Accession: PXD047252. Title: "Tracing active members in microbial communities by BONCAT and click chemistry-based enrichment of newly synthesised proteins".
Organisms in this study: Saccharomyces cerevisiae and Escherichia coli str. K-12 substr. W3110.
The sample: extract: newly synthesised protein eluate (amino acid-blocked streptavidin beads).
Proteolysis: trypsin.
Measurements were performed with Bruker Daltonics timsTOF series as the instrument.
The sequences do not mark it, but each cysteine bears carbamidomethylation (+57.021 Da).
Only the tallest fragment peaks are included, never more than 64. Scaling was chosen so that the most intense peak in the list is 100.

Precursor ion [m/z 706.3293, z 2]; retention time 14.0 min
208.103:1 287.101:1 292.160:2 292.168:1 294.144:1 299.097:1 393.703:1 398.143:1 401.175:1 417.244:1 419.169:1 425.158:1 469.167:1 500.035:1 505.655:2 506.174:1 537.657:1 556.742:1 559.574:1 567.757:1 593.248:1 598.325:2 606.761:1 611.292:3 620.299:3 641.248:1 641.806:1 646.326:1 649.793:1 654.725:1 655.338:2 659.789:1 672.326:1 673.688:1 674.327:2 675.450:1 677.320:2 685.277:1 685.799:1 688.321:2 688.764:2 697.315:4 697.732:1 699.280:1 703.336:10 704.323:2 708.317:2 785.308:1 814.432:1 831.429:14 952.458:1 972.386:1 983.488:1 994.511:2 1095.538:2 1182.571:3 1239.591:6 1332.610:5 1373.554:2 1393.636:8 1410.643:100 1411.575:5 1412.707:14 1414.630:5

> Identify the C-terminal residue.
Residue: arginine (R).

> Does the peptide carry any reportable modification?
Nope.

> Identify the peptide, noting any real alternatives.
GDGSTYKGNDIER - 0.99

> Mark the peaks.
- y3, 417.244
- y6, 703.336
- y7, 831.429
- y9, 1095.538
- y10, 1182.571
- y11, 1239.591
- y11(2+), 620.299
- y11-H2O(2+), 611.292
- b4-H2O, 299.097
- parent-H2O(2+), 697.315

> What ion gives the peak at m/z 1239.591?
m/z 1239.591 is y11: the last 11 residues (GSTYKGNDIER), charge 1+.

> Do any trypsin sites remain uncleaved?
missed=1; after K7.

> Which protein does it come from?
Argininosuccinate synthase (argG, Q8X9M0, Escherichia coli), residues 127 to 139.